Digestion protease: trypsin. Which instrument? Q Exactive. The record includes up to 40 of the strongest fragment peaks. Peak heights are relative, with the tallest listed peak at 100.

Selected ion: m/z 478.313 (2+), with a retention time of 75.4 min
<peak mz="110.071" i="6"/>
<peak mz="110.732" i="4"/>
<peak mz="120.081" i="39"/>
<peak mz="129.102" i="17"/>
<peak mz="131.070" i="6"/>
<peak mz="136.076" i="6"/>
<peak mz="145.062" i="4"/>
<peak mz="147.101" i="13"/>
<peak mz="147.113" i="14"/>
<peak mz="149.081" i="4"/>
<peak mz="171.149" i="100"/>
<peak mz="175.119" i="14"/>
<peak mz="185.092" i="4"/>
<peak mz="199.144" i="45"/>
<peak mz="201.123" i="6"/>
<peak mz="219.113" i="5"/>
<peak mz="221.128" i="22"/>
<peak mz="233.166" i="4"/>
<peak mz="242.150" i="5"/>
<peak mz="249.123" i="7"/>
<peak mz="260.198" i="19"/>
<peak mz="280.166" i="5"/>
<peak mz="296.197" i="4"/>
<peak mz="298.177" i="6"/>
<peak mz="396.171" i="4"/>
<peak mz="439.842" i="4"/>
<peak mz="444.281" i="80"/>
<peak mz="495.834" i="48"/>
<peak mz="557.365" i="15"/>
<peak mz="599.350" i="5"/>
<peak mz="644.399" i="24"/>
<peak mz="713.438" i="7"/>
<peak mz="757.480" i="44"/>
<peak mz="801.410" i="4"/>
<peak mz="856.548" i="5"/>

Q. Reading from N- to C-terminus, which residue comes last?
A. K = lysine.

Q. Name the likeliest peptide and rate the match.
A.
  VVLSLPSLK (very strong, 99%)

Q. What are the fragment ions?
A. 147.113 [y1]; 260.198 [y2]; 444.281 [y4]; 557.365 [y5]; 644.399 [y6]; 757.480 [y7]; 856.548 [y8]; 199.144 [b2]; 129.102 [y1-H2O]; 171.149 [a2]; 185.092 [PS internal]; 201.123 [LS internal]; 280.166 [SLP-H2O internal]; 298.177 [SLP internal]

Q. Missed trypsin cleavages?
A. Count: 0.

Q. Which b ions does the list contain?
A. b2.

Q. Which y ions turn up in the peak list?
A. y1, y2, y4, y5, y6, y7 and y8.